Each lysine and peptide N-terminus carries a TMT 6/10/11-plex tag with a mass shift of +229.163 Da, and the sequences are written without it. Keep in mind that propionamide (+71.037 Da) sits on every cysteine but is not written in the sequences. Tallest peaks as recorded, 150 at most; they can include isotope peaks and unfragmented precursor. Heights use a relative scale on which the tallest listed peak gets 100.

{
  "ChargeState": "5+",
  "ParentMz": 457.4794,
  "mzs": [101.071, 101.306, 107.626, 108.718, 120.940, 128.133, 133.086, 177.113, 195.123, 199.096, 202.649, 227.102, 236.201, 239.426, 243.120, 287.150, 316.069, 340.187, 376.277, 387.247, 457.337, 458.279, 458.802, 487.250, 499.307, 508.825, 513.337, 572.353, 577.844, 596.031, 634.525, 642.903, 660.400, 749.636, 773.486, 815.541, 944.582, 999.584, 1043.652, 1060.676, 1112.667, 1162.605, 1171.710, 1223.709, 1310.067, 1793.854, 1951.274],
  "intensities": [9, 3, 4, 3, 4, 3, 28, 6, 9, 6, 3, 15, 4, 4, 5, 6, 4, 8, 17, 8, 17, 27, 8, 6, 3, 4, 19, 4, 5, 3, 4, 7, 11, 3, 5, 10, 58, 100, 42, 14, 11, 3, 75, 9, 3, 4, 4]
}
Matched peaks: 376.277 = y1; 513.337 = y2; 660.400 = y3; 773.486 = y4; 387.247 = y4^2; 999.584 = y6; 1112.667 = y7; 815.541 = b3; 944.582 = b4; 1043.652 = b5; 1171.710 = b6; 642.903 = b7^2; 1223.709 = y8-NH3; 577.844 = b6-NH3^2; 227.102 = int. PE; 340.187 = int. LPE; 457.337 = int. KV; 101.071 = imm(Q); 128.133 = reporter
Best hit: EKVEVQLPELFHK (firm)
Chemical formula: C98[13C]12H178N21[15N]3O27
Theoretical neutral mass: 2282.3607 Da
Intensity explained: 70%
Bonds covered: 9 of 12
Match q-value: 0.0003
Neutral mass: 2282.361 Da

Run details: The sample was prepared from Mus musculus. Recorded for this sample: material: brain myelin; mixed conditions: wild type and FA2H knockout at 6, 13 and 17 months. Digestion was done with trypsin. Tandem mass spectra were obtained on LTQ Orbitrap Velos. Charge deconvolution was applied to those fragments whose charge was readable.